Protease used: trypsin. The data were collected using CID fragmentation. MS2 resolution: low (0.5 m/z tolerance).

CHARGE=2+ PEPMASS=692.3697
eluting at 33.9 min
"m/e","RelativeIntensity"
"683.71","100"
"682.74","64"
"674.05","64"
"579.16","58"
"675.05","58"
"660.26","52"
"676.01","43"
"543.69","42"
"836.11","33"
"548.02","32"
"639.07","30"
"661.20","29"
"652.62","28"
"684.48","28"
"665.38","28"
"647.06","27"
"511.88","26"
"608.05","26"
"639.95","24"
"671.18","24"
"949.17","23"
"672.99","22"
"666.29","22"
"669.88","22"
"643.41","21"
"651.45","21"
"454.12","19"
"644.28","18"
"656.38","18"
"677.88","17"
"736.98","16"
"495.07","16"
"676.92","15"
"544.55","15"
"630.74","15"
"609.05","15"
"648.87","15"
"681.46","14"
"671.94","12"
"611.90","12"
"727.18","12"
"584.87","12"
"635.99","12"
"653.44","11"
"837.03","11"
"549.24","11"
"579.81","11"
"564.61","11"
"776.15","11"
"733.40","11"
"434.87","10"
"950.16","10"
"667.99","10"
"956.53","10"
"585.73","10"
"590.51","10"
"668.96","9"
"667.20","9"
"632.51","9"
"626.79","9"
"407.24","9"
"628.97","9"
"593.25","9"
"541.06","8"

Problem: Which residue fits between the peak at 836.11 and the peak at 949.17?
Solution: The distance between the peaks is 113.06, which fits the residue mass of leucine or isoleucine (L/I), 113.08.

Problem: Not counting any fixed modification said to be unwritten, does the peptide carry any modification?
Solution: Affirmative: oxidation on M10.

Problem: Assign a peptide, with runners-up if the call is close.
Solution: LLAHLVEAEM[Oxidation]NK (98%)

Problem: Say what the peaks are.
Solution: y9 2+ (543.69), b5 (548.02), y10 2+ (579.16), y5 (608.05), y6 (736.98), b7 (776.15), y7 (836.11), y7 isotope (837.03), y8 (949.17), y8 isotope (950.16)

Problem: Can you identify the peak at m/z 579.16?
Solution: The peak at m/z 579.16 belongs to y10 2+, i.e. the last 10 residues (AHLVEAEMNK), charge 2+.